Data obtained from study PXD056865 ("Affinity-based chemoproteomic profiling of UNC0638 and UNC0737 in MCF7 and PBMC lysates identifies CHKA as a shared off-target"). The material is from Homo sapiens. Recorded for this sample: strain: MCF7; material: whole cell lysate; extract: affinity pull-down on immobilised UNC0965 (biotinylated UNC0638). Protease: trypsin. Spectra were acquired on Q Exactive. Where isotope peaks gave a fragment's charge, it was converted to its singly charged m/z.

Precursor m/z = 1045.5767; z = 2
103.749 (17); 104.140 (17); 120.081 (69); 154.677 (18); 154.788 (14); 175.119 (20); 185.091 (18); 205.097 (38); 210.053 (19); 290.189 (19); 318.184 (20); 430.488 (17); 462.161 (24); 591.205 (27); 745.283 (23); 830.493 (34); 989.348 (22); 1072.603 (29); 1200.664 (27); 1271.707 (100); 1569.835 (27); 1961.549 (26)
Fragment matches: [(175.119, "y1 +R"), (830.493, "y8"), (1072.603, "y10 +EL"), (1200.664, "y11 +Q"), (1271.707, "y12 +A"), (205.097, "b2 +GF"), (318.184, "b3 +L"), (290.189, "a3"), (185.091, "internal PS"), (120.081, "Imm-F")]
Likeliest peptide: GFLFGPSLAQELGLGCVLIR (strong, 90%)
Modifications: none
Elemental formula: C97H156N24O25S
Error: -0.3 ppm
Explained intensity: 60%
Protein's organism: Homo sapiens
Observed mass: 2089.139 Da